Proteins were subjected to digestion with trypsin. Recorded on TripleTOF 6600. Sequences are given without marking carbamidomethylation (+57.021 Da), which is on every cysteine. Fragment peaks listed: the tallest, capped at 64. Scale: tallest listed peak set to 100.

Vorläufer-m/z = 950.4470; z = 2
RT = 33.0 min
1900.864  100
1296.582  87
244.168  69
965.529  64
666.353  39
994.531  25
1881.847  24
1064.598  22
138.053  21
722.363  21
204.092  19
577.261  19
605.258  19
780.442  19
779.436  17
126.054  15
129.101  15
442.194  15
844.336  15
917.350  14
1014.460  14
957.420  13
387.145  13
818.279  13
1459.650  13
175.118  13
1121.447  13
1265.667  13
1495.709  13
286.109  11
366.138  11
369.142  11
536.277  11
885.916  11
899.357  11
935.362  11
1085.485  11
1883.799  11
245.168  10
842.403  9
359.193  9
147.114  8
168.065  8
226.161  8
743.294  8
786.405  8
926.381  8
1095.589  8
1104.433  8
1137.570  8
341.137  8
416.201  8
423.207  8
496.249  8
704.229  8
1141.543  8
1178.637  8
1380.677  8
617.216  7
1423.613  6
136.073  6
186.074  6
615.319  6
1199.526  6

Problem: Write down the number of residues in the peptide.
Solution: Number of residues: 17.

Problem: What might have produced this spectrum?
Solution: ESSTDDSNVWIGLHDPK, 90%

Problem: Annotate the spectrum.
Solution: 129.10 [y1-H2O] | 147.11 [y1] | 244.17 [y2] | 286.11 [b3-H2O] | 359.19 [y3] | 387.15 [b4-H2O] | 496.25 [y4] | 617.22 [b6-H2O] | 666.35 [y6] | 704.23 [b7-H2O] | 779.44 [y7] | 818.28 [b8-H2O] | 842.40 [y15^2] | 885.92 [y16^2] | 917.35 [b9-H2O] | 935.36 [b9] | 965.53 [y8] | 1064.60 [y9] | 1104.43 [b10-NH3] | 1121.45 [b10] | 1178.64 [y10] | 1265.67 [y11] | 1380.68 [y12] | 1495.71 [y13]
Looks chimeric with: TPENYPNAGLTMNYCR, 2+, precursor 950.93. Ions: 175.12 [y1] | 442.19 [b4] | 605.26 [b5] | 743.29 [y5] | 1085.49 [y9] | 1199.53 [y10] | 1296.58 [y11] | 1459.65 [y12]